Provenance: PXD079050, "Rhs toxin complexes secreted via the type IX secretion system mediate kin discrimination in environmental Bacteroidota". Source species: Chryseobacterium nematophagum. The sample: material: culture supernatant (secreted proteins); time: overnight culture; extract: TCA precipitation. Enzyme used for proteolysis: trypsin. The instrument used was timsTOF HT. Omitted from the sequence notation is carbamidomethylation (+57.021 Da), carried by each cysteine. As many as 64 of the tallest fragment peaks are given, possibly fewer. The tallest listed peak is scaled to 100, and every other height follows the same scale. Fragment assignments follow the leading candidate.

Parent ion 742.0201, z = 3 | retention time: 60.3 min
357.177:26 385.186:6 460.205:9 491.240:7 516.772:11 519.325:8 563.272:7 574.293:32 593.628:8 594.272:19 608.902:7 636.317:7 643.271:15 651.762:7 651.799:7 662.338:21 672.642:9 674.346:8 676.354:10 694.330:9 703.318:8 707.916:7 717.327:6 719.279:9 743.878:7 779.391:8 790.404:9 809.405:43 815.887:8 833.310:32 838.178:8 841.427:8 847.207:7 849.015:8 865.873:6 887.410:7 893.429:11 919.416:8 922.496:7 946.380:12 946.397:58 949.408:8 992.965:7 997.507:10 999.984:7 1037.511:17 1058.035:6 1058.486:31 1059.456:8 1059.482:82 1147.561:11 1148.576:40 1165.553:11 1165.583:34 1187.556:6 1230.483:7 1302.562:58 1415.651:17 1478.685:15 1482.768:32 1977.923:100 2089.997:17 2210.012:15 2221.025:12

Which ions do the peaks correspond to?
y6 (662.338); y7 (809.405); y8 (922.496); y9 (1037.511); y10 (1165.583); b6 (719.279); b7 (833.310); b8 (946.397); b9 (1059.482); b10 (1187.556); b10^2 (594.272); b11 (1302.562); b12 (1415.651); b17 (1977.923); y10-H2O (1147.561); y10-H2O^2 (574.293); b11-NH3^2 (643.271); internal IQD (357.177)

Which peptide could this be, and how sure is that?
KACEDDNLIQDLFSKAELD - 0.99

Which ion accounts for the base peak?
The ion at m/z 1977.923 is b17, corresponding to the first 17 residues (KACEDDNLIQDLFSKAE), charge 1+.

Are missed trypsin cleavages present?
2 altogether: after K1 and K15.